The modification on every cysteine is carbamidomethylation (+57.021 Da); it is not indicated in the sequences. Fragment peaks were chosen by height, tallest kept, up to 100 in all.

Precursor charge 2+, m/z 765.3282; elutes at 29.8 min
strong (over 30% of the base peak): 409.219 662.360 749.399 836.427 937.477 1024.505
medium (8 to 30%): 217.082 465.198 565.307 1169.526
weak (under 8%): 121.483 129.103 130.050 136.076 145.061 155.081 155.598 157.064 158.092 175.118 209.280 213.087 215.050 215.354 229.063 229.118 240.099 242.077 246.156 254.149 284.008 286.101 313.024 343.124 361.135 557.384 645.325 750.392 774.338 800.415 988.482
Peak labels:
175.118: y1
246.156: y2
409.219: y3
565.307: y5
662.360: y6
749.399: y7
836.427: y8
937.477: y9
1024.505: y10
130.050: b1
158.092: y1-NH3
217.082: a2
155.081: int(PG)
254.149: int(PGV)
136.076: imm(Y)
Leading candidate: [Acetyl]-SDTCSTSSPGVYAR
Match confidence: near certain
Other contenders: none close
Molecular formula: C61H96N18O26S
Error: -3.0 ppm
Cleavages seen: 10 of 13
Residues whose order the peaks leave open: D2-C4, G10-V11

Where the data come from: The biological source of the sample is Homo sapiens. Acquired with HCD fragmentation.